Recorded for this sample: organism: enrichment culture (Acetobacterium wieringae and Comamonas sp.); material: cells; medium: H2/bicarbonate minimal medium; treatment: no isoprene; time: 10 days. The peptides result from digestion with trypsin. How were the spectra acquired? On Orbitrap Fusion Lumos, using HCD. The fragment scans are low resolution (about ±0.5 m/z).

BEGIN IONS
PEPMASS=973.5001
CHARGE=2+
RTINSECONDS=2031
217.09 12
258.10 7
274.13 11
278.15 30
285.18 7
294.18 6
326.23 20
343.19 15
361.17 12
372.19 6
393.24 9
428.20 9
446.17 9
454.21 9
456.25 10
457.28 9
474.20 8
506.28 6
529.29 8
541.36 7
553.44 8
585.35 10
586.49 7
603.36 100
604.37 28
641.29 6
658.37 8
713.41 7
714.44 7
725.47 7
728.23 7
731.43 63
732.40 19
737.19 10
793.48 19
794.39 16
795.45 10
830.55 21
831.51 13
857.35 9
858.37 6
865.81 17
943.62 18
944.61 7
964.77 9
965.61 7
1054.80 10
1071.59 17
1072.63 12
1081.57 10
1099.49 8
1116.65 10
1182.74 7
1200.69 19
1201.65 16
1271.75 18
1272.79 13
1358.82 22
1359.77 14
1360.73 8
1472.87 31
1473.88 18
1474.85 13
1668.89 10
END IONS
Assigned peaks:
ion	m/z
b2	217.09
b3	274.13
y2	278.15
b4-H2O	343.19
b4	361.17
y3	393.24
a5	446.17
b5-H2O	456.25
b5	474.20
y4	506.28
y5-H2O	585.35
y5	603.36
y5 isotope	604.37
b7-NH3	658.37
y6-H2O	713.41
y6	731.43
y6 isotope	732.40
y13++	737.19
y14++	793.48
y7	830.55
y7 isotope	831.51
b9-H2O	857.35
y16++	865.81
y8	943.62
y8 isotope	944.61
p-H2O++	964.77
y9	1071.59
y9 isotope	1072.63
b11-NH3	1099.49
b11	1116.65
y10-H2O	1182.74
y10	1200.69
y10 isotope	1201.65
y11	1271.75
y11 isotope	1272.79
y12	1358.82
y12 isotope	1359.77
y13	1472.87
y13 isotope	1473.88
b16	1668.89
Match: SEGSLNSAEQLVKPLDMK
P(correct): 0.99
Mods: none; Chemical formula: C82H140N22O30S; Theoretical neutral mass: 1944.9826 Da; Share of listed intensity explained: 77%; Cleavages seen: 15 of 17; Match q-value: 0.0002; Order taken from the database: S1-E2, M17-K18